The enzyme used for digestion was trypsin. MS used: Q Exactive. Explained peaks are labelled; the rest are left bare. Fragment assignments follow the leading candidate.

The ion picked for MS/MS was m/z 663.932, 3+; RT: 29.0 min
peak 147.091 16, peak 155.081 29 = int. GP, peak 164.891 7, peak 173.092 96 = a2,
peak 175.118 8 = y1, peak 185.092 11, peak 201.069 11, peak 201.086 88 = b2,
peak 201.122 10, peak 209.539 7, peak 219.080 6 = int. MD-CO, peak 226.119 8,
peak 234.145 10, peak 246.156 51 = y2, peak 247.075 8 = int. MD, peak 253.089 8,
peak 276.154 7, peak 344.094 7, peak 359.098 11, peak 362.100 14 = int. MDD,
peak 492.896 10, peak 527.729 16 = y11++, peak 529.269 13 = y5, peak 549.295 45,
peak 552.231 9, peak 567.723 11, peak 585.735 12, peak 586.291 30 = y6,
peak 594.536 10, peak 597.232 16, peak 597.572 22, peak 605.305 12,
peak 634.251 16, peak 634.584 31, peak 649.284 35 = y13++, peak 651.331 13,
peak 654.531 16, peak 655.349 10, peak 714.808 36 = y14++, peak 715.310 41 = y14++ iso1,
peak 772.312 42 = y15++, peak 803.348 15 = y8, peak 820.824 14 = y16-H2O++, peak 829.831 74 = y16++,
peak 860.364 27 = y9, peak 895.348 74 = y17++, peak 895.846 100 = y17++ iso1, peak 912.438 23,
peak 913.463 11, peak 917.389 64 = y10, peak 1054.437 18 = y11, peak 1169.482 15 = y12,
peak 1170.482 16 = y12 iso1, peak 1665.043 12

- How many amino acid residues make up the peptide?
  19 residues long.

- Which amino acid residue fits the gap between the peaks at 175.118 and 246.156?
  They sit 71.038 apart, and that matches alanine (A) (residue mass 71.037).

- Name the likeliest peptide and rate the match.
  AEMDDMKDHGGGC(cam)GGPEAR
Reliability: 99%
Also possible: none found

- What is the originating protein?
  Microtubule cross-linking factor 2 (MTCL2, O94964), residues 476 to 494.